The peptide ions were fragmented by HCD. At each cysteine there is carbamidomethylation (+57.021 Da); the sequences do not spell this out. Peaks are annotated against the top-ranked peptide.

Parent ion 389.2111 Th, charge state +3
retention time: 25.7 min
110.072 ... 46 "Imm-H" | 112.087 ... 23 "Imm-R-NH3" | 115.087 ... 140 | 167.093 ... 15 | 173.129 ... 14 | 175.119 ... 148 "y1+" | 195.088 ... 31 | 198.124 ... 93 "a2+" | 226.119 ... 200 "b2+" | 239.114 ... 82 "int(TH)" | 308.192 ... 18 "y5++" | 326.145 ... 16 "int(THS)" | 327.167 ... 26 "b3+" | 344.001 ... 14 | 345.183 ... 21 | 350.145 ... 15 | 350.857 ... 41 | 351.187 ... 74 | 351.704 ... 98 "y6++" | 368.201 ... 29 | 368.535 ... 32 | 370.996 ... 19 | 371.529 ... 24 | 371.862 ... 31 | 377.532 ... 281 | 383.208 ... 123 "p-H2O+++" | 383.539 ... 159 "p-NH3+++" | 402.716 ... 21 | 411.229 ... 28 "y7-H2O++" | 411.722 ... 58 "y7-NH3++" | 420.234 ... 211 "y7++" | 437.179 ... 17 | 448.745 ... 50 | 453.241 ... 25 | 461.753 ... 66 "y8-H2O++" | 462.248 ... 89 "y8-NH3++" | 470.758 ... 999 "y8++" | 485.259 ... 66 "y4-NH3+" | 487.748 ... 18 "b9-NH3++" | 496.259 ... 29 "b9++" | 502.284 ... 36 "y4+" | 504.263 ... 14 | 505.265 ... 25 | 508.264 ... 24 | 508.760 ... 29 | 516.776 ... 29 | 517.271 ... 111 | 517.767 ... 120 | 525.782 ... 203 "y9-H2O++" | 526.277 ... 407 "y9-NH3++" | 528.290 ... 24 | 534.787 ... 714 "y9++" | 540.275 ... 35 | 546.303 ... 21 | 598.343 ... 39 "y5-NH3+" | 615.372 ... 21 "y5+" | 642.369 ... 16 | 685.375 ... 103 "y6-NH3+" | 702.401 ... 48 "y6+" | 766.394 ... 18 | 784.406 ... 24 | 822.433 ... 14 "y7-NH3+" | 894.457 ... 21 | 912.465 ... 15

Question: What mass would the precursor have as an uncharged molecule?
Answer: Result 1164.611 Da; calc: (m/z − 1.00728) × 3.

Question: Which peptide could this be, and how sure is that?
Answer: PQTHSLGNRR - 0.99

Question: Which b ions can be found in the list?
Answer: b2, b3 and b9.

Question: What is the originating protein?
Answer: Interferon alpha-10 (IFNA10, P01566), residues 27 to 36; number of other genes with the same peptide: 5.